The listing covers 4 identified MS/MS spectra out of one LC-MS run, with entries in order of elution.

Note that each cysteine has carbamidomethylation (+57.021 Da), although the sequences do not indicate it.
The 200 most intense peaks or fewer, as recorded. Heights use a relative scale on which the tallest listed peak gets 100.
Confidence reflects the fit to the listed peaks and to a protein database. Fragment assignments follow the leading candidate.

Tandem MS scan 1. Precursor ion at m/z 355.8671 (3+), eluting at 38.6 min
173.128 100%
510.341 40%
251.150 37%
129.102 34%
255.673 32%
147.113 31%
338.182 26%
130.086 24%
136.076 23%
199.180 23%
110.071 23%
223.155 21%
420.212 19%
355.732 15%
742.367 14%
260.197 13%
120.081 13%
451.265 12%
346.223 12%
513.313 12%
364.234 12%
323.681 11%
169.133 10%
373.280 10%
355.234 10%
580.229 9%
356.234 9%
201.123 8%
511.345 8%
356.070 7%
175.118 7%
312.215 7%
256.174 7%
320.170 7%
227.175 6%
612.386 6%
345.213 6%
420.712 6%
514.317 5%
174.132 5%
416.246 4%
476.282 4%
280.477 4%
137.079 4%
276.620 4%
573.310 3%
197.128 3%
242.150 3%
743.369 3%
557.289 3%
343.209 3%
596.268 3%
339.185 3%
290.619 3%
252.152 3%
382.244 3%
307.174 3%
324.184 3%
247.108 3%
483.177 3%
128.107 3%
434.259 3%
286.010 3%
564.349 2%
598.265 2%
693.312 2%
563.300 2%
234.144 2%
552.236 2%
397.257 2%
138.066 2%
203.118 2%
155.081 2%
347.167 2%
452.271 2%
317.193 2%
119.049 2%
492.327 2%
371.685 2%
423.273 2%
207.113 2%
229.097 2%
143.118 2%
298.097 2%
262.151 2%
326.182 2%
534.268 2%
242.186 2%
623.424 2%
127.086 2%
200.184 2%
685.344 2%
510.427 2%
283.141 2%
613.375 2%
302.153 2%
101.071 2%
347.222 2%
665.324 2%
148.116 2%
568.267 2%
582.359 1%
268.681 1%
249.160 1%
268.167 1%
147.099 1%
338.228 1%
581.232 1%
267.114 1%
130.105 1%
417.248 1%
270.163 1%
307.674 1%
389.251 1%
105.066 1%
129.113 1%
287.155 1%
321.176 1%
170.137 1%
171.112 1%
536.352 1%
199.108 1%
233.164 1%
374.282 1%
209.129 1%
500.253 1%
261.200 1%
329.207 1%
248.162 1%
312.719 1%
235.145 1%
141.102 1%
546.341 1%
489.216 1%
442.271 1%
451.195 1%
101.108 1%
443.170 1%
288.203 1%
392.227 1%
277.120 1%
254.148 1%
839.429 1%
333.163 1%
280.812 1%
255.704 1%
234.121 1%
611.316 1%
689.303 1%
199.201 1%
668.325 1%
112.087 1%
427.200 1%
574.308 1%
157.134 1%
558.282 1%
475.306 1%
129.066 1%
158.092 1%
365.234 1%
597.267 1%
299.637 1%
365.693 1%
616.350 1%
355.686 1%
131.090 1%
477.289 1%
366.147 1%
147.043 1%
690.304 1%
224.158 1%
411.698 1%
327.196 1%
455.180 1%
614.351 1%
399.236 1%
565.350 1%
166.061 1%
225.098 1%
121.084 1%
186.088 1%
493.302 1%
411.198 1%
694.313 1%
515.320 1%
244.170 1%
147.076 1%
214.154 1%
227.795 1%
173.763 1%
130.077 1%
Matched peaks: 101.071 [Imm-Q], 101.108 [Imm-K], 110.071 [Imm-H], 129.102 [y1-H2O], 130.086 [y1-NH3], 131.090 [y1-NH3 13C], 147.113 [y1], 148.116 [y1 13C], 199.180 [a2], 200.184 [a2 13C], 227.175 [b2], 242.186 [y2-H2O], 260.197 [y2], 261.200 [y2 13C], 268.167 [internal-LPG], 280.477 [y7^3], 280.812 [y7^3 13C], 283.141 [internal-PGQ], 371.685 [y6^2], 397.257 [y3], 411.698 [y7-NH3^2], 420.212 [y7^2], 420.712 [y7^2 13C], 443.170 [internal-PGQC], 483.177 [internal-GQCH], 557.289 [y4], 580.229 [internal-PGQCH], 581.232 [internal-PGQCH 13C], 668.325 [y5-NH3], 685.344 [y5], 693.312 [internal-PGQCHI], 694.313 [internal-PGQCHI 13C], 742.367 [y6], 743.369 [y6 13C]
Shortlist:
* ILPGQCHIK: 99%
Protein match: E3 ubiquitin-protein ligase (RSP5, Q59Y21); Neutral mass: 1064.579 Da

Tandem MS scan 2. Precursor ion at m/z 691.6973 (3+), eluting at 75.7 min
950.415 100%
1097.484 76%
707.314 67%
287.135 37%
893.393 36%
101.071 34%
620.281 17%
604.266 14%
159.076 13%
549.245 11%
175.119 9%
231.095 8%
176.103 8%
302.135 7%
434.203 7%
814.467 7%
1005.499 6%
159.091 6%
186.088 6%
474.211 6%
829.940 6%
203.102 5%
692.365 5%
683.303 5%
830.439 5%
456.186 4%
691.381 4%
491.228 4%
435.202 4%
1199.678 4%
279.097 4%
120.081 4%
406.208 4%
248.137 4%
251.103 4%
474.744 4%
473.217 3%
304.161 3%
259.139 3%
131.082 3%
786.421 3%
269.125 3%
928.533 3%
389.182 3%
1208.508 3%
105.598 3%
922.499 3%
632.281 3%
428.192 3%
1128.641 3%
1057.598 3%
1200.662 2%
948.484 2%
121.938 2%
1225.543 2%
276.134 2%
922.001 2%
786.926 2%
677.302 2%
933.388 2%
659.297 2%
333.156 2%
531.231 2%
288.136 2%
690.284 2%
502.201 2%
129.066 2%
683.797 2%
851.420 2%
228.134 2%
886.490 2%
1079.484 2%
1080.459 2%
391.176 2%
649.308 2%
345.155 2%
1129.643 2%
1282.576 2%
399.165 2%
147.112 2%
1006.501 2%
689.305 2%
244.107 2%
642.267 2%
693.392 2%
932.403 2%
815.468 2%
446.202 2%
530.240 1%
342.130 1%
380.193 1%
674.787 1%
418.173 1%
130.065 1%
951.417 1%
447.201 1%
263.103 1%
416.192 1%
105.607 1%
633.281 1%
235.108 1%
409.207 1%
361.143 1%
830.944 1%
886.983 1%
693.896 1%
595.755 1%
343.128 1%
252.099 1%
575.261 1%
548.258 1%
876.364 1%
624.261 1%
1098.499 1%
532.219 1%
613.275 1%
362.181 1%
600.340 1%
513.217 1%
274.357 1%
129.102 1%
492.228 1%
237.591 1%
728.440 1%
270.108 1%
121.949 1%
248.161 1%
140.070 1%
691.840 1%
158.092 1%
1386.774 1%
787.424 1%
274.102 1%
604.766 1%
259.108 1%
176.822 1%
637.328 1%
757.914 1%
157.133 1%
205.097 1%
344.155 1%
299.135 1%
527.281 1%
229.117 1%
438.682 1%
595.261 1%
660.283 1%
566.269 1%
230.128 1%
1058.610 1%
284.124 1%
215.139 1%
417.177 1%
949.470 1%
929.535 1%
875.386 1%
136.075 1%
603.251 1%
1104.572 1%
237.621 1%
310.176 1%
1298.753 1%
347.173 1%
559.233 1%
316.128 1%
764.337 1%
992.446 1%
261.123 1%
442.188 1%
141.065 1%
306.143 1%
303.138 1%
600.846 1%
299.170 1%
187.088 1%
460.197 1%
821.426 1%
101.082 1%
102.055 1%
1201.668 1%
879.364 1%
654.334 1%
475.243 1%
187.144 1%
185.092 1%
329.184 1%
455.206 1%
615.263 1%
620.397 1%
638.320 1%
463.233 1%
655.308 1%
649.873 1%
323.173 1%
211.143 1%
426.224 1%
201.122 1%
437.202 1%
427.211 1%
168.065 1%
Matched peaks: 102.055 [Imm-E], 129.102 [y1-H2O], 147.112 [y1], 203.102 [a2], 231.095 [b2], 248.161 [y2], 284.124 [b3-H2O], 302.135 [b3], 303.138 [b3 13C], 600.340 [y11^2], 600.846 [y11^2 13C], 649.873 [y12^2], 693.392 [y13^2], 693.896 [y13^2 13C], 728.440 [y6], 757.914 [y14^2], 786.421 [y15^2], 786.926 [y15^2 13C], 787.424 [y15^2 13C2], 821.426 [y16-NH3^2], 829.940 [y16^2], 830.439 [y16^2 13C], 830.944 [y16^2 13C2], 886.490 [y17^2], 922.001 [y18^2], 922.499 [y18^2 13C], 1057.598 [y9], 1058.610 [y9 13C], 1128.641 [y10], 1129.643 [y10 13C], 1199.678 [y11], 1298.753 [y12]
Shortlist:
* TEALSGESVAAESIRPNLTK: 90%
Neutral mass: 2072.070 Da
Likely interfering peptide: DYVGPPVYTTDR (2+), giving 175.119 [y1], 279.097 [b2], 655.308 [y5], 851.420 [y7], 948.484 [y8], 1005.499 [y9], 1104.572 [y10]

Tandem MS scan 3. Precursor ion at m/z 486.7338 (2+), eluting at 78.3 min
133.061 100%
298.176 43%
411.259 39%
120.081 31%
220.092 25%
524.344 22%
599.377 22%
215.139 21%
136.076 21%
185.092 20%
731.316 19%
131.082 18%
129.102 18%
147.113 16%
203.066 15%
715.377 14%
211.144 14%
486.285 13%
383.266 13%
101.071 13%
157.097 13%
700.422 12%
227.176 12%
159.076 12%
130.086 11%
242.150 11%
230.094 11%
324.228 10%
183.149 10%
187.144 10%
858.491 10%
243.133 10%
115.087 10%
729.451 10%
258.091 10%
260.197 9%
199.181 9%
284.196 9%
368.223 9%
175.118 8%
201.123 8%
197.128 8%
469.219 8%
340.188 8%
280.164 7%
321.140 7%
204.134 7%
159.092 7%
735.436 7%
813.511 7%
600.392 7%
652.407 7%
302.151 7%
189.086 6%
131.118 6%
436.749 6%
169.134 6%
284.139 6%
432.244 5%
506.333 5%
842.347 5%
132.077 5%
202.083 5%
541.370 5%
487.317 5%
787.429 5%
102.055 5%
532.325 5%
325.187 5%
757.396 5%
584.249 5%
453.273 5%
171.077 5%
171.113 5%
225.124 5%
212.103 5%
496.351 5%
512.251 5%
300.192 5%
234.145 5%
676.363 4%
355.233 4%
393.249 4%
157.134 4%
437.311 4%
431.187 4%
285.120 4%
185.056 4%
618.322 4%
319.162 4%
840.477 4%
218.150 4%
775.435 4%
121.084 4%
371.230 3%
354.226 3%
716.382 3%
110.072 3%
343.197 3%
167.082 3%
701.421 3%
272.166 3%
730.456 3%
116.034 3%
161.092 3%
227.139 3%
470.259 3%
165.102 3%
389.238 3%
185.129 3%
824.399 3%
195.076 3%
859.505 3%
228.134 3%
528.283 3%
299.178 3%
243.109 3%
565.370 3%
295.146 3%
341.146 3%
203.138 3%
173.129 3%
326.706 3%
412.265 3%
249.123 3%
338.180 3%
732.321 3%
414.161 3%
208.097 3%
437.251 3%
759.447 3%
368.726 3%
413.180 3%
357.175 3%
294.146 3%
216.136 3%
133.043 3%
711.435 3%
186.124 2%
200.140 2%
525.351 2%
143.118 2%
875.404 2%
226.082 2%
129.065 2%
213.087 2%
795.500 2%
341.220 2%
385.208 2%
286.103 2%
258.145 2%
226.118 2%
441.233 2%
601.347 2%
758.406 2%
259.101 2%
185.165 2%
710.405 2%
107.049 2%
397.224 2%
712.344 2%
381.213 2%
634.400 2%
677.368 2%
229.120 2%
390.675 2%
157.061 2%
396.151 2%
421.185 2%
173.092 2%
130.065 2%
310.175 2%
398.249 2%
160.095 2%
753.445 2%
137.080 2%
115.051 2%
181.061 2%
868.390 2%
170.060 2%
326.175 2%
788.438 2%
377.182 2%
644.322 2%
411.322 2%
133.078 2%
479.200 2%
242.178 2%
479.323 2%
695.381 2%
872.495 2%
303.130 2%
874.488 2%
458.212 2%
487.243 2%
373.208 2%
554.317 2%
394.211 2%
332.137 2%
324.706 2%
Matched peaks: 101.071 [Imm-Q], 120.081 [Imm-F], 121.084 [Imm-F 13C], 136.076 [Imm-Y], 137.080 [Imm-Y 13C], 175.118 [y1], 225.124 [b2-NH3], 242.150 [b2], 338.180 [y2], 421.185 [y6-H2O^2], 469.219 [y3], 584.249 [y4], 731.316 [y5], 732.321 [y5 13C], 842.347 [y6-NH3]
Shortlist:
* LQFDMYR: 90%
Neutral mass: 971.453 Da

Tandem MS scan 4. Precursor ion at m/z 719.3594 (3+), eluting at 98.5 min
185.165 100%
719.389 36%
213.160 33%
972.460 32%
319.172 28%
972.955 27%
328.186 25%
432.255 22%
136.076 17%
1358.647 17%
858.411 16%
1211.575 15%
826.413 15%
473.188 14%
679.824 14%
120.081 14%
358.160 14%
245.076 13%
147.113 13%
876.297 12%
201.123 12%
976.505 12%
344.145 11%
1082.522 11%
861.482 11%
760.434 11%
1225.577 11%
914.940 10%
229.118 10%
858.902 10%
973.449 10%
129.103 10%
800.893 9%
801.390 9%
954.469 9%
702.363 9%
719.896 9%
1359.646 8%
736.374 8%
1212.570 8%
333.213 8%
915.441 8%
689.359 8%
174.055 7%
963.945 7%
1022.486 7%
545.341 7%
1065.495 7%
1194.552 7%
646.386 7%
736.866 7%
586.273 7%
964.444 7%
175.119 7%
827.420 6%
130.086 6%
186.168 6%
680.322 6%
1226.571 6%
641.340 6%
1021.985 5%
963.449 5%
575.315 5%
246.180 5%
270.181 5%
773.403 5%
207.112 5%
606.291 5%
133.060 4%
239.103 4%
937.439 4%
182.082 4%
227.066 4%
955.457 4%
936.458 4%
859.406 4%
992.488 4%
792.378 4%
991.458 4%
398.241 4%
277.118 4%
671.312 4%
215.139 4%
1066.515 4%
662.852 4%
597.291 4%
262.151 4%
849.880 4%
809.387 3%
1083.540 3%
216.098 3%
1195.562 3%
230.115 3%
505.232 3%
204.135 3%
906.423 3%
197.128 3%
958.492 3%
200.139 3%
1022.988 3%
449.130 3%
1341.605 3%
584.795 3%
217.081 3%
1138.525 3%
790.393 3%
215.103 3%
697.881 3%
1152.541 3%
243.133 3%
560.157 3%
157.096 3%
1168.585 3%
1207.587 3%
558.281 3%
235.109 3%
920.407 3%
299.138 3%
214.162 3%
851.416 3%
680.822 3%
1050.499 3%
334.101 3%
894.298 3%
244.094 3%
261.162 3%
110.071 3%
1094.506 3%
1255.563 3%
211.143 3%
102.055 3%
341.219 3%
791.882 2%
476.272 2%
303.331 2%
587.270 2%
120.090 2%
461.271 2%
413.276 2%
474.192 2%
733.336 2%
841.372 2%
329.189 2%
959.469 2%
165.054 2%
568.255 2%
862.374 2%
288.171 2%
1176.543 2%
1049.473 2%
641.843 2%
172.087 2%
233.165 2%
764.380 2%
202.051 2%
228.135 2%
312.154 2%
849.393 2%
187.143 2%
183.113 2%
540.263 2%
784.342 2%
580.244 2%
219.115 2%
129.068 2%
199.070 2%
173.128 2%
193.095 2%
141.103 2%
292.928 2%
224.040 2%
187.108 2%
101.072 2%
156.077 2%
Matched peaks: 101.072 [Imm-Q], 102.055 [Imm-E], 110.071 [Imm-H], 120.081 [Imm-F], 129.103 [y1-H2O], 130.086 [y1-NH3], 147.113 [y1], 185.165 [a2], 186.168 [a2 13C], 187.108 [internal-SV], 201.123 [internal-DL-CO], 213.160 [b2], 214.162 [b2 13C], 215.103 [internal-VD], 215.139 [internal-EL-CO], 216.098 [internal-QS], 217.081 [internal-DE-CO], 227.066 [internal-DE-H2O], 229.118 [internal-DL], 233.165 [internal-LF-CO], 243.133 [internal-EL], 245.076 [internal-DE], 246.180 [y2], 261.162 [internal-LF], 277.118 [internal-FE], 328.186 [b3], 329.189 [b3 13C], 333.213 [y3], 344.145 [internal-DLD], 358.160 [internal-LDE], 461.271 [y4], 473.188 [internal-DLDE], 474.192 [internal-DLDE 13C], 505.232 [internal-DELF], 558.281 [y5-NH3], 575.315 [y5], 597.291 [y10-H2O^2], 606.291 [y10^2], 671.312 [y11-NH3^2], 679.824 [y11^2], 680.322 [y11^2 13C], 680.822 [y11^2 13C2], 689.359 [y6], 736.374 [y12^2], 791.882 [y13-H2O^2], 792.378 [y13-NH3^2], 800.893 [y13^2], 801.390 [y13^2 13C], 809.387 [y7-NH3], 826.413 [y7], 827.420 [y7 13C], 849.393 [y14-H2O^2], 849.880 [y14-NH3^2], 858.411 [y14^2], 906.423 [y15-NH3^2], 914.940 [y15^2], 915.441 [y15^2 13C], 936.458 [y8-H2O], 937.439 [y8-NH3], 954.469 [y8], 963.449 [y16-H2O^2], 963.945 [y16-NH3^2], 964.444 [y16-NH3^2 13C], 972.460 [y16^2], 972.955 [y16^2 13C], 973.449 [y16^2 13C2], 1021.985 [y17^2], 1022.486 [y17^2 13C], 1022.988 [y17^2 13C2], 1065.495 [y9-NH3], 1082.522 [y9], 1194.552 [y10-NH3], 1195.562 [y10-NH3 13C], 1211.575 [y10], 1212.570 [y10 13C], 1341.605 [y11-NH3], 1358.647 [y11], 1359.646 [y11 13C]
Shortlist:
* LVDLDELFEQQHNNQSVK: 99%
Neutral mass: 2155.056 Da

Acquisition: Peptides were produced with trypsin as the protease. Ion dissociation was performed by HCD.